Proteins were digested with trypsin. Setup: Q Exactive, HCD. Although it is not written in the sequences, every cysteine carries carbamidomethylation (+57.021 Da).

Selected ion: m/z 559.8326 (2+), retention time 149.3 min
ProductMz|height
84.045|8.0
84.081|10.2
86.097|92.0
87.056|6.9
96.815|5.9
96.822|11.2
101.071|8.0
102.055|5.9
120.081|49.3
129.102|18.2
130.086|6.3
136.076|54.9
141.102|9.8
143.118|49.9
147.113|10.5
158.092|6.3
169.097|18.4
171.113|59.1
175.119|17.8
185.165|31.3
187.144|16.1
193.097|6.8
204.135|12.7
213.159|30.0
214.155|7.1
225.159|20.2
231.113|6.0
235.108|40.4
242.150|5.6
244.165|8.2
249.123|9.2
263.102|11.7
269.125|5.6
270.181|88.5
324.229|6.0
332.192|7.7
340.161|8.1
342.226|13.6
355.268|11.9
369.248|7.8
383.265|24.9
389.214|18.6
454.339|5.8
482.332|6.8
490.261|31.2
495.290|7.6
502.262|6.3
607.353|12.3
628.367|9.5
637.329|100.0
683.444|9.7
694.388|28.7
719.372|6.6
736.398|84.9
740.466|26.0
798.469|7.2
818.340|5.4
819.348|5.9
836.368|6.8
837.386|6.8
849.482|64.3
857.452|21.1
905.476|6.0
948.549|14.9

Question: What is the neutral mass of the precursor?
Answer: First m/z − 1.00728, then × 2: 1117.651 Da.

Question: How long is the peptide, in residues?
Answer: It has 11 residues.

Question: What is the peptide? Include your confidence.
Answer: {"GLVLVFTGQGK": "firm, 99%"}

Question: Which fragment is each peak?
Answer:
Imm-Q-NH3	84.045
Imm-K-NH3	84.081
Imm-L/I	86.097
Imm-Q	101.071
Imm-F	120.081
y(1)-H2O	129.102
y(1)-NH3	130.086
a(2)	143.118
y(1)	147.113
b(2)	171.113
int(LV-CO)	185.165
y(2)	204.135
int(LV)	213.159
int(FT-H2O)	231.113
int(FT)	249.123
b(3)	270.181
y(3)	332.192
a(4)	355.268
b(4)	383.265
y(4)	389.214
a(5)	454.339
b(5)	482.332
y(5)	490.261
y(6)	637.329
y(7)-NH3	719.372
y(7)	736.398
y(8)	849.482
y(9)	948.549